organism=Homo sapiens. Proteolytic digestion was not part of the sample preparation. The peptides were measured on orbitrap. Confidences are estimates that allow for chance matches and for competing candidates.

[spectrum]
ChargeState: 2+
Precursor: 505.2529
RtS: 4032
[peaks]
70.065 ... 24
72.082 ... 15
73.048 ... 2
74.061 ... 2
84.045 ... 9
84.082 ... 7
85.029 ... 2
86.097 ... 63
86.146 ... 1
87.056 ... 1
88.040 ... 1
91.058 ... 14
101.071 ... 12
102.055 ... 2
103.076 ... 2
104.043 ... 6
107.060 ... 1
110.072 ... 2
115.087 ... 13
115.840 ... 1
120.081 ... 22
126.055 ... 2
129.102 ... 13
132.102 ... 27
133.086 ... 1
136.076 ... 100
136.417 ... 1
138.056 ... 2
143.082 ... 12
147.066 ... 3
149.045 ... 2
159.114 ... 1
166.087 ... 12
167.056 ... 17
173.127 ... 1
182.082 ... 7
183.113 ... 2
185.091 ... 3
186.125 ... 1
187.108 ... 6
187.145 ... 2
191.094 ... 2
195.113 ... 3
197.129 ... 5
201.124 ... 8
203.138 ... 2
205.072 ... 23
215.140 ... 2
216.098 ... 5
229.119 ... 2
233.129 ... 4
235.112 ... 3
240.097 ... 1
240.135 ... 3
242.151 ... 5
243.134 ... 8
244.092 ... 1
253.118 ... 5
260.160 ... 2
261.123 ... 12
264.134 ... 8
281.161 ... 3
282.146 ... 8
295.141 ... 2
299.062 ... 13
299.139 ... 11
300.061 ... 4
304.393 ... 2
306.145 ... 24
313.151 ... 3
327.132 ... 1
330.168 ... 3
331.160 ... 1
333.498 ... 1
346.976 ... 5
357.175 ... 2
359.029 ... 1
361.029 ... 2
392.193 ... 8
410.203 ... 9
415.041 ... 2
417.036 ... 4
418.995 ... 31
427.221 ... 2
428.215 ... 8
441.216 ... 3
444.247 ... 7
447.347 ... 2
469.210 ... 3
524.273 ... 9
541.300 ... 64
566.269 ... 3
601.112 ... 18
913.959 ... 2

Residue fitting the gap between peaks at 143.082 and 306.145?
Observed 163.063, residue mass 163.063, matched to tyrosine (Y).

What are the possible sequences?
AAYYPPSQI (99%)

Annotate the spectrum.
136.076 Y immonium, 541.300 y5, 86.097 L/I immonium, 132.102 y1, 306.145 b3, 70.065 P immonium, 115.087 a2, 143.082 b2, 261.123 int(YP), 101.071 Q immonium, 84.045 Q-17 immonium, 524.273 y5-17, 410.203 int(PPSQ), 264.134 int(PPS-18), 282.146 int(PPS), 243.134 y2-17, 444.247 y4, 216.098 int(SQ), 242.151 y2-18, 233.129 int(YP-28), 330.168 y3-17, 313.151 int(PSQ), 566.269 b5, 441.216 a4, 195.113 int(PP), 185.091 int(PS), 469.210 b4, 427.221 y4-17, 260.160 y2, 295.141 int(PSQ-18)

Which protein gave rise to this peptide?
Polyadenylate-binding protein 1 (PABPC1, P11940), residues 420 to 428; number of other genes with the same peptide: 1.

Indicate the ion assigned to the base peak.
The annotation at m/z 136.076 is Y immonium, which stands for the immonium ion of tyrosine.

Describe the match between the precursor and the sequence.
Theoretical m/z = 505.2531, thus error = -0.4 ppm.

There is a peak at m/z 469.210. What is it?
mz=469.210; ion=b4; description=the first 4 residues (AAYY), charge 1+